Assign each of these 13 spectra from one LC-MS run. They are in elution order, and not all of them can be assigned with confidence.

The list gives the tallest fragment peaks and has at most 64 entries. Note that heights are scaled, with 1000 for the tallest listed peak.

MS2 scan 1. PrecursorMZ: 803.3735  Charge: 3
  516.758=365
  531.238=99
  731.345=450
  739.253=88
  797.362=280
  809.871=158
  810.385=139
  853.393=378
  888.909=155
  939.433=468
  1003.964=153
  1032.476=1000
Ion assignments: 516.76 = y10^2, 809.87 = y17^2, 853.39 = y18^2 +S, 888.91 = y19^2 +A, 939.43 = y20^2 +T, 1003.96 = y21^2 +E, 1032.48 = y22^2 +G, 731.35 = y23^3 +K, 531.24 = b5, 797.36 = prec-18^3
Suggested sequence: TDKGETASGASAQGDAGSAQTERGR
Confidence: high, 90%
Competing matches: none
Monoisotopic mass: 2407.0960 Da
Matched intensity: 94%
Species: Frankia alni

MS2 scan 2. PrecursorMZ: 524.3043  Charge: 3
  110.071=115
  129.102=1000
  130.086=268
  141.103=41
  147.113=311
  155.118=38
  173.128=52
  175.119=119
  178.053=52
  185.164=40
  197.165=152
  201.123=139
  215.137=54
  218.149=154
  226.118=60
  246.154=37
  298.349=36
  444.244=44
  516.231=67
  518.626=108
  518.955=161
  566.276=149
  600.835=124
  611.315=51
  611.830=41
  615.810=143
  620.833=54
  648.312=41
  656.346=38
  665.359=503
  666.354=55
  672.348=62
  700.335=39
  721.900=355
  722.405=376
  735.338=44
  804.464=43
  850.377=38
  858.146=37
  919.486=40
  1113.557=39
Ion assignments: no assignments
Suggested sequence: unassigned

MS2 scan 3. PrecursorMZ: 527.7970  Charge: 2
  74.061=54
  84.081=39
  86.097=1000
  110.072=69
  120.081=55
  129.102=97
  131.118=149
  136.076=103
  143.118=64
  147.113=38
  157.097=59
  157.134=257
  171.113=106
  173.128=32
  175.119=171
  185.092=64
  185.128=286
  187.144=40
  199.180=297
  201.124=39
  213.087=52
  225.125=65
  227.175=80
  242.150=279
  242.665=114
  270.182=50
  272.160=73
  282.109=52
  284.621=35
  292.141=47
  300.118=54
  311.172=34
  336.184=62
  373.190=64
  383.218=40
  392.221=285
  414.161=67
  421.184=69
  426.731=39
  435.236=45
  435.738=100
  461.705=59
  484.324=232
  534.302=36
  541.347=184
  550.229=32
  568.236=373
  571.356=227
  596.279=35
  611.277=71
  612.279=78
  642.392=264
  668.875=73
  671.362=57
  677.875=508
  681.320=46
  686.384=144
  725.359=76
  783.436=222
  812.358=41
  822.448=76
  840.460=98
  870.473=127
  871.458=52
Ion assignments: 175.12 = y1 +R, 484.32 = y4 +PVI, 571.36 = y5 +S, 686.38 = y6 +D, 783.44 = y7 +P, 392.22 = y7^2, 870.47 = y8 +S, 435.74 = y8^2, 185.13 = b2 +AL, 272.16 = b3 +S, 383.22 = y7-18^2, 426.73 = y8-18^2, 157.13 = a2, 157.10 = int SP-28, 173.13 = int LS-28, 185.09 = int SP, 201.12 = int LS, 213.09 = int PD, 282.11 = int SPD-18, 300.12 = int SPD, 86.10 = Imm-L/I
Suggested sequence: ALSPDSPVIR
Confidence: high, 90%
Competing matches: none
Monoisotopic mass: 1053.5819 Da
Matched intensity: 45%
Species: Frankia alni

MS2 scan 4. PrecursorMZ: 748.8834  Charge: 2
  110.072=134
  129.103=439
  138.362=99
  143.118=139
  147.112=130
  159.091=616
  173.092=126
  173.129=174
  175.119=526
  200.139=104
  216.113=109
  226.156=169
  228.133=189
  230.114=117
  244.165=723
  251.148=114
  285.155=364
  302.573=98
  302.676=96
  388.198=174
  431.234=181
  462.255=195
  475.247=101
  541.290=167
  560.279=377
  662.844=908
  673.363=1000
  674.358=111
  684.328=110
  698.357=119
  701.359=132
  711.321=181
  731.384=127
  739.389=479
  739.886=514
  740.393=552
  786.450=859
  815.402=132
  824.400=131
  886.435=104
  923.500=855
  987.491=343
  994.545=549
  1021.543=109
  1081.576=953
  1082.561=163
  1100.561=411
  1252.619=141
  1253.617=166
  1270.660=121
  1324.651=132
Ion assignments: 175.12 = y1 +R, 431.23 = y3 +QQ, 560.28 = y4 +E, 673.36 = y5 +L, 786.45 = y6 +I, 923.50 = y7 +H, 462.26 = y7^2, 994.55 = y8 +A, 1081.58 = y9 +S, 541.29 = y9^2, 662.84 = y11^2 +GW, 698.36 = y12^2 +A, 173.09 = b2 +TA, 230.11 = b3 +G, 711.32 = b7, 824.40 = b8 +I, 739.89 = prec-18^2, 110.07 = Imm-H, 159.09 = Imm-W, 740.39 = prec-18^2 isotope
Suggested sequence: TAGWSAHILEQQR
Confidence: very high, 99%
Competing matches: none
Monoisotopic mass: 1495.7532 Da
Matched intensity: 60%
Species: Frankia alni

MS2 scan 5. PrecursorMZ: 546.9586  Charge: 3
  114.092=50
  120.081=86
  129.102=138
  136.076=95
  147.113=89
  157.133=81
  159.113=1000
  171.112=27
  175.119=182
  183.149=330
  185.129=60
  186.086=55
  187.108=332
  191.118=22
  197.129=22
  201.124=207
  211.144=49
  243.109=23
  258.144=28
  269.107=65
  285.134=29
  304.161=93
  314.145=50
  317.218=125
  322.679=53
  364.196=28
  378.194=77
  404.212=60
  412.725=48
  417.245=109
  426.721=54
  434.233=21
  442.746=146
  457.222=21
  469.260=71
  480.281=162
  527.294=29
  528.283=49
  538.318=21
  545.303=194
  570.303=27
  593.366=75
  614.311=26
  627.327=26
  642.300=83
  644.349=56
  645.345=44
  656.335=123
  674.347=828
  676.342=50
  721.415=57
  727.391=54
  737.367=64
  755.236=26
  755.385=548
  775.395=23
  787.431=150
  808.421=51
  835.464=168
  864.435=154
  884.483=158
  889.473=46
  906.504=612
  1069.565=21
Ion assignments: 175.12 = y1 +R, 304.16 = y2 +E, 417.25 = y3 +I, 545.30 = y4 +Q, 674.35 = y5 +E, 787.43 = y6 +I, 884.48 = y7 +P, 442.75 = y7^2, 1069.57 = y9 +GQ, 185.13 = b2 +IA, 469.26 = b4 +FH, 570.30 = b5 +T, 627.33 = b6 +G, 755.39 = b7 +Q, 378.19 = b7^2, 426.72 = b8^2 +P, 527.29 = y4-18, 528.28 = y4-17, 656.34 = y5-18, 434.23 = y7-17^2, 737.37 = b7-18, 157.13 = a2, 727.39 = a7, 183.15 = int PI-28, 186.09 = int GQ, 211.14 = int PI, 285.13 = int FH, 457.22 = int AFHT, 120.08 = Imm-F
Suggested sequence: IAFHTGQPIEQIER
Confidence: very high, 99%
Competing matches: none
Monoisotopic mass: 1637.8526 Da
Matched intensity: 48%
Species: Frankia alni

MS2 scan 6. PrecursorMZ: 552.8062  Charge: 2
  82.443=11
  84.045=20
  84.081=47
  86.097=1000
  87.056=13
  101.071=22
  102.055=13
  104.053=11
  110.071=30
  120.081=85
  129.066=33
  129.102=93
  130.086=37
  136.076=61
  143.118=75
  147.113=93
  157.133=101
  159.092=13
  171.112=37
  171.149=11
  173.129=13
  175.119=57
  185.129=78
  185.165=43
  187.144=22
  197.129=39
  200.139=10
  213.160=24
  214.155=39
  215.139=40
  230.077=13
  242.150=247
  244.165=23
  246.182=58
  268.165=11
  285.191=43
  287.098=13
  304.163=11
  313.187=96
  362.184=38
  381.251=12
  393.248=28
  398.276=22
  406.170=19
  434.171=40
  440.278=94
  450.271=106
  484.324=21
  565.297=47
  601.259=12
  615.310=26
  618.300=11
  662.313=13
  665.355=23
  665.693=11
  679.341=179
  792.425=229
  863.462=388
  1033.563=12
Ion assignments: no assignments
Suggested sequence: no confident match

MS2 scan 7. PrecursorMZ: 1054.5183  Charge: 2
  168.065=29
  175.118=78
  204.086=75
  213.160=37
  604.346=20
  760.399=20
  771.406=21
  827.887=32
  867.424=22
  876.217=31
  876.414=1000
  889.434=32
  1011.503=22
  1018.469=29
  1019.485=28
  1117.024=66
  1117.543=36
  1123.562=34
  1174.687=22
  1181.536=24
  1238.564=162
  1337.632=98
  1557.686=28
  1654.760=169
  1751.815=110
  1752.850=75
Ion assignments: 175.12 = y1 +R, 760.40 = y7, 889.43 = y8 +E, 1018.47 = y9 +E, 1181.54 = y10 +Y, 1238.56 = y11 +G, 1337.63 = y12 +V, 1654.76 = y15 +PGY, 827.89 = y15^2, 1751.82 = y16 +P, 876.41 = y16^2, 213.16 = b2 +LV, 771.41 = b8
Suggested sequence: LVGSPPGYVGYEEGGQLTER
Confidence: very high, 99%
Competing matches: none
Monoisotopic mass: 2107.0222 Da
Matched intensity: 79%
Species: Frankia alni

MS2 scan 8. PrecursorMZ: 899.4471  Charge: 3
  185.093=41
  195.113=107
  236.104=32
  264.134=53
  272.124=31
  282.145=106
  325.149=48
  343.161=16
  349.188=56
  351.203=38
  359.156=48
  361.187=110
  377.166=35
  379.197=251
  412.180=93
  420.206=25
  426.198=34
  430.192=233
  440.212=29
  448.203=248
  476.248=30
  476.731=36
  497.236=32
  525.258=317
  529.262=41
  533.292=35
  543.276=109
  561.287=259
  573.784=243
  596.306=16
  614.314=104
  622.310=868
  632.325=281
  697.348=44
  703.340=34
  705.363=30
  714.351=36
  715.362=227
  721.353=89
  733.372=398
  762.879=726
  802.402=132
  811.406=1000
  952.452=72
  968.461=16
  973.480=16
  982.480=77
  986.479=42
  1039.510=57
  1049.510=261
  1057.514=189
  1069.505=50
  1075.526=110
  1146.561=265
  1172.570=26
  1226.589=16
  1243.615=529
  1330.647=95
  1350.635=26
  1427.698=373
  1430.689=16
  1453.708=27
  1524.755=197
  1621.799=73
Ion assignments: no assignments
Suggested sequence: unknown

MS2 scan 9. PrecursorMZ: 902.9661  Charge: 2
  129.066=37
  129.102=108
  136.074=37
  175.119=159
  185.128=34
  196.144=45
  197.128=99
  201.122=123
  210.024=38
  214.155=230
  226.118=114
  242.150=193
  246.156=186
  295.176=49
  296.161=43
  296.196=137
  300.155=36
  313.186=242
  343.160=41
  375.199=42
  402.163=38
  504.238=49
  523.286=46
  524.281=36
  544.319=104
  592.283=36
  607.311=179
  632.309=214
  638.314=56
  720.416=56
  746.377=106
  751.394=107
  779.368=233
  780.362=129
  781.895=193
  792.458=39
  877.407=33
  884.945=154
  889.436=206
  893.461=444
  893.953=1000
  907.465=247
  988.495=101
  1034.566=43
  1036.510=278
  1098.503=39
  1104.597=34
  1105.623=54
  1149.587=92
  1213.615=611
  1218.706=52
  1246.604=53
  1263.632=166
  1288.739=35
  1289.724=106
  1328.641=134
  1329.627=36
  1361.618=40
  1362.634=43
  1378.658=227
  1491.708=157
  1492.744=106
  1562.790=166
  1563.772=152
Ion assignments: no assignments
Suggested sequence: no reliable match
Part of the spectrum fits: LSIYDPQVTEDQIQR, 2+, precursor 902.96. Ions: 175.12 = y1, 201.12 = b2, 544.32 = y4, 889.44 = y7, 1213.62 = y10, 1328.64 = y11, 1491.71 = y12

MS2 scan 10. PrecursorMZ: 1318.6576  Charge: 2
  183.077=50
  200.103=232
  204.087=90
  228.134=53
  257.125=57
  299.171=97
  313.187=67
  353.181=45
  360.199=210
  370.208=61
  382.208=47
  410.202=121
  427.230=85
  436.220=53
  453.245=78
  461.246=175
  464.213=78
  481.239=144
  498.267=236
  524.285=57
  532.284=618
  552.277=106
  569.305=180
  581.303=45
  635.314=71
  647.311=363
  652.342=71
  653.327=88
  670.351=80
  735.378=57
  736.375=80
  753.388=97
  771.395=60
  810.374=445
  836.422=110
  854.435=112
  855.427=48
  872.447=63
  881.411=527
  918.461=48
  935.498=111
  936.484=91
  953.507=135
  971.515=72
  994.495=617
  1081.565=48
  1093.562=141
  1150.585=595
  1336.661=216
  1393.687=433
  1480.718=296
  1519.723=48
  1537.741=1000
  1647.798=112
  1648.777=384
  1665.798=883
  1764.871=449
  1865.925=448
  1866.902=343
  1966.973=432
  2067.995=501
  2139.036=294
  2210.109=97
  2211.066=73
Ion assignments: 360.20 = y3 +GQR, 461.25 = y4 +T, 532.28 = y5 +A, 647.31 = y6 +D, 810.37 = y7 +Y, 881.41 = y8 +A, 994.50 = y9 +L, 1093.56 = y10 +V, 1150.59 = y11 +G, 1336.66 = y12 +W, 1393.69 = y13 +G, 1480.72 = y14 +S, 1537.74 = y15 +G, 1665.80 = y16 +Q, 1764.87 = y17 +V, 1865.93 = y18 +T, 1966.97 = y19 +T, 2068.00 = y20 +T, 2139.04 = y21 +A, 200.10 = b2 +AQ, 313.19 = b3 +L, 427.23 = b4 +N, 498.27 = b5 +A, 569.31 = b6 +A, 670.35 = b7 +T, 771.40 = b8 +T, 872.45 = b9 +T, 971.52 = b10 +V, 1519.72 = y15-18, 1647.80 = y16-18, 1648.78 = y16-17, 183.08 = b2-17, 410.20 = b4-17, 481.24 = b5-17, 552.28 = b6-17, 652.34 = b7-18, 653.33 = b7-17, 753.39 = b8-18, 854.44 = b9-18, 855.43 = b9-17, 953.51 = b10-18, 1081.57 = b11-18, 228.13 = int LN, 257.13 = int NAA, 299.17 = int LNA, 370.21 = int LNAA
Suggested sequence: AQLNAATTTVQGSGWGVLAYDATGQR
Confidence: very high, 99%
Competing matches: none
Monoisotopic mass: 2635.2990 Da
Matched intensity: 88%

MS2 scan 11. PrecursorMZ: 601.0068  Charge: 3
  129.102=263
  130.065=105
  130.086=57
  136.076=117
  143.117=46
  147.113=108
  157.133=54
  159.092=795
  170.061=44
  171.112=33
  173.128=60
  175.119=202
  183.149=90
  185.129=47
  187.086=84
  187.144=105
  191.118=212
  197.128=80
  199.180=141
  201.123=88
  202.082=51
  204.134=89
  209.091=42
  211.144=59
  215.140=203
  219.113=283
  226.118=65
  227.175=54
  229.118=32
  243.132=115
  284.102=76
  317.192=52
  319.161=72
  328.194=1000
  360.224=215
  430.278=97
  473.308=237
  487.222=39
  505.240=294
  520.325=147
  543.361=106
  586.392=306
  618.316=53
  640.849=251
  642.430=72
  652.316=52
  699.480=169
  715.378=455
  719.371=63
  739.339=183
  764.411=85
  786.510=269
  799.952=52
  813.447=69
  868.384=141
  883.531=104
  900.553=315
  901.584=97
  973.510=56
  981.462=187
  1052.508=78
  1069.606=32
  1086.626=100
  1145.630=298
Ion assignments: no assignments
Suggested sequence: unidentified
Part of the spectrum fits: FALESFWDGK, 2+, precursor 600.29. Ions: 147.11 = y1, 204.13 = y2, 219.11 = b2, 319.16 = y3, 505.24 = y4, 739.34 = y6, 868.38 = y7, 981.46 = y8, 1052.51 = y9

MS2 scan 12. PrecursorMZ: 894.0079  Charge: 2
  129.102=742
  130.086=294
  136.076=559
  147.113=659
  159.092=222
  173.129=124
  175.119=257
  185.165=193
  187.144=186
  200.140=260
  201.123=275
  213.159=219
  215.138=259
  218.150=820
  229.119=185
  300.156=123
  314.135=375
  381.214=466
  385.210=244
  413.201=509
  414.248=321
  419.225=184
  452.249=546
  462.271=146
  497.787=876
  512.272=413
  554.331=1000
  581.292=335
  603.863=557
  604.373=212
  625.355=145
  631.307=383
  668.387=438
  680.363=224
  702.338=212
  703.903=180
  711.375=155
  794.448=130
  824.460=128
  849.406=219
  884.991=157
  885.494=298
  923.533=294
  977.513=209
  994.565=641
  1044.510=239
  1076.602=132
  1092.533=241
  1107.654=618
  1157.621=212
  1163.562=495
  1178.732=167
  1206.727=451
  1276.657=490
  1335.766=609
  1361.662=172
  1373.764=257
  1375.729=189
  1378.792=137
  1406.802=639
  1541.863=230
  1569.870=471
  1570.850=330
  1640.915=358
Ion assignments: 147.11 = y1 +K, 218.15 = y2 +A, 381.21 = y3 +Y, 452.25 = y4 +A, 581.29 = y5 +E, 680.36 = y6 +V, 1373.76 = y13, 201.12 = b2 +LS, 414.25 = b4 +GR, 711.38 = b7 +PAE, 824.46 = b8 +L, 923.53 = b9 +V, 462.27 = b9^2, 994.57 = b10 +A, 497.79 = b10^2, 1107.65 = b11 +L, 554.33 = b11^2, 1206.73 = b12 +V, 603.86 = b12^2, 1335.77 = b13 +E, 668.39 = b13^2, 1406.80 = b14 +A, 703.90 = b14^2, 1569.87 = b15 +Y, 1640.92 = b16 +A, 129.10 = y1-18, 130.09 = y1-17, 200.14 = y2-18, 173.13 = a2, 1178.73 = a12, 1541.86 = a15, 884.99 = prec-18^2, 885.49 = prec-17^2, 185.17 = int LV-28, 213.16 = int LV, 229.12 = int VE, 300.16 = int VEA, 136.08 = Imm-Y
Suggested sequence: LSGRPAELVALVEAYAK
Confidence: very high, 99%
Competing matches: none
Monoisotopic mass: 1785.9989 Da
Matched intensity: 69%
Species: Frankia alni

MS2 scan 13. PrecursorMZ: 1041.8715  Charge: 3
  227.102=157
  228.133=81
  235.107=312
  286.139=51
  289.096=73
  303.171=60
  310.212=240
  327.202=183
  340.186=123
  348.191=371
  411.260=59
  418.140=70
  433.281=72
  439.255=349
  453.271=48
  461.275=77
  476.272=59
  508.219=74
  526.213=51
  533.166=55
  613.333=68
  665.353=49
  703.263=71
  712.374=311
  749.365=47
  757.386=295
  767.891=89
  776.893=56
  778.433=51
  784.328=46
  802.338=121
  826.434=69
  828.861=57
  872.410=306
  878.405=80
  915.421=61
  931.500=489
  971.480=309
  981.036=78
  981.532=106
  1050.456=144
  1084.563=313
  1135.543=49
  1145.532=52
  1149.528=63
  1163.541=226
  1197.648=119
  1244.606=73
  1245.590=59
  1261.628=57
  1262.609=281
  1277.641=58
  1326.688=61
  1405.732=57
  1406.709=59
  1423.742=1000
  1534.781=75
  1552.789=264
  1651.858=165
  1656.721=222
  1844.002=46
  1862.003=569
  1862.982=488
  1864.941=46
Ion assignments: no assignments
Suggested sequence: unassigned

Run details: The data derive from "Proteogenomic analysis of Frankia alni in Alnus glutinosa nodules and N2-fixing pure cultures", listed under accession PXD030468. The sample analysed here came from Frankia alni. Sample details: strain: ACN14a. Peptides were produced with trypsin as the protease. The measurements were made on Q Exactive HF.